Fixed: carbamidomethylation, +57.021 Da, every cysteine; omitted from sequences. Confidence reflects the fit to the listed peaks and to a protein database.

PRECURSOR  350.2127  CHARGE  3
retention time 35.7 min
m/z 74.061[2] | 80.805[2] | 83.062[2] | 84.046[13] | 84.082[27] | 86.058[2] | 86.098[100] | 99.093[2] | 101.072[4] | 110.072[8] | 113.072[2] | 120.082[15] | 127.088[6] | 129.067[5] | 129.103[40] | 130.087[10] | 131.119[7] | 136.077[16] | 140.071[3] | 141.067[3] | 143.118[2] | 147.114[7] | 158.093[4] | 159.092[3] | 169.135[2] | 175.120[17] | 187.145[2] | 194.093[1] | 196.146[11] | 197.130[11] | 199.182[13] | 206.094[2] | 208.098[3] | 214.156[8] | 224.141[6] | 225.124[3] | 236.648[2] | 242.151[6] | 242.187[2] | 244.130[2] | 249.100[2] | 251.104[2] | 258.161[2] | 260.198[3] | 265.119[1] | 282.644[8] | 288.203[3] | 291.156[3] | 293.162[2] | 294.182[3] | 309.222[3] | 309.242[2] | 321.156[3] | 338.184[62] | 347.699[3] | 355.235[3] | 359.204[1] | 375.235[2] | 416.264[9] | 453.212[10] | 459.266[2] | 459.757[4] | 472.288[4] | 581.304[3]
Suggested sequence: LQLIKDYR, probability 0.90
Formula: C48H81N13O13
Error: +8.2 ppm
Explained intensity: 60%
Backbone bonds with an ion: 6 of 7
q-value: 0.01
Residues whose order the peaks leave open: L1-Q2
Matched peaks: 84.046 Q-NH3 immonium; 84.082 K-NH3 immonium; 86.098 L/I immonium; 101.072 Q immonium; 136.077 Y immonium; 158.093 y1-NH3; 175.120 y1; 214.156 a2; 224.141 b2-H2O; 225.124 b2-NH3; 242.151 b2; 242.187 int(IK); 244.130 int(KD); 282.644 y4-NH3²⁺; 291.156 y4²⁺; 321.156 y2-NH3; 338.184 y2; 347.699 y5²⁺; 355.235 b3; 453.212 y3; 459.266 y7-H2O²⁺; 459.757 y7-NH3²⁺; 581.304 y4

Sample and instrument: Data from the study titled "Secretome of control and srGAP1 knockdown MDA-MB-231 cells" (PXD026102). This sample is of Homo sapiens origin. The study asks how knockdown of the Rho GTPase-activating protein srGAP1 changes the proteins secreted by MDA-MB-231 breast cancer cells, in relation to metastasis. Conditioned media from control and srGAP1 shRNA knockdown cells were compared by label-free proteomics, with three biological replicates each measured in technical duplicate. The sample: strain: MDA-MB-231; material: conditioned medium (secretome); health: breast cancer; time: 48 h conditioning. Enzyme used for proteolysis: trypsin. Instrument used: Q Exactive HF.